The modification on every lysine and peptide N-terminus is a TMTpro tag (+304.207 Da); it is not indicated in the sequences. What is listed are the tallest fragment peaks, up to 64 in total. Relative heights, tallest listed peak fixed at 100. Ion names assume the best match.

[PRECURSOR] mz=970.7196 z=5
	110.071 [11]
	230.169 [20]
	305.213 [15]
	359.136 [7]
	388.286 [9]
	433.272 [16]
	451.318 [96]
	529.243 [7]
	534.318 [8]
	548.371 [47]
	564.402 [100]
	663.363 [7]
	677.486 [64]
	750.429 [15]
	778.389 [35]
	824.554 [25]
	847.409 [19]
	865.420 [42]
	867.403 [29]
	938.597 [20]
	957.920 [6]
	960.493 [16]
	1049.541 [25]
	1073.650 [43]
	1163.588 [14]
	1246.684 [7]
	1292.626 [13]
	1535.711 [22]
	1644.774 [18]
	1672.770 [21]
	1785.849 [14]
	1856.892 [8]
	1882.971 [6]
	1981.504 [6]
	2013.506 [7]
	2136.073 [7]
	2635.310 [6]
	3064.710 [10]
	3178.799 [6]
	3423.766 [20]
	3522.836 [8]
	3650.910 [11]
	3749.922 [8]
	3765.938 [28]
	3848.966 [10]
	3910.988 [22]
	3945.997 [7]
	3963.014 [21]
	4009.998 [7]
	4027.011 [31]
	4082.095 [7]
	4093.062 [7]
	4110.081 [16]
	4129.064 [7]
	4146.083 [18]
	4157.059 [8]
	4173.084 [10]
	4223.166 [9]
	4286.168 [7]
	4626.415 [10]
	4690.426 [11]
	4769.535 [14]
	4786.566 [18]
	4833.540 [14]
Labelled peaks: 451.318 y1 | 564.402 y2 | 677.486 y3 | 824.554 y4 | 938.597 y5 | 3064.710 y18 | 433.272 b1 | 534.318 b2 | 663.363 b3 | 778.389 b4 | 865.420 b5 | 1049.541 b7 | 1163.588 b8 | 1292.626 b9 | 1535.711 b11 | 1672.770 b12 | 1785.849 b13 | 1856.892 b14 | 3423.766 b22 | 3522.836 b23 | 3650.910 b24 | 1882.971 b25++ | 2013.506 b27++ | 4173.084 b28 | 4286.168 b29 | 847.409 b5-H2O | 960.493 b6-H2O | 1644.774 a12 | 957.920 parent-CH4SO^5 | 110.071 H immonium | 305.213 whole tag
Candidate sequences:
1) QTEDSLANEQDHLASKEEELKDVQNM(ox)NFLLK (0.99)
Modified residues: oxidation on M26; Calculated monoisotopic mass: 4848.5598 Da; Mass error: +0.4 ppm; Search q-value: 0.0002; Neutral mass: 4848.562 Da; Residues whose order the peaks leave open: L6-A7, Q10-D11, S15-D22

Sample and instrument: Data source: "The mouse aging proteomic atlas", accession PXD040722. Sample species: Mus musculus. Sample conditions: strain: C57BL/6J; genotype: wild type; mixed in run: ages 6, 15, 24 and 30 months. Proteolysis was carried out with trypsin. The instrument used was Orbitrap Fusion Lumos.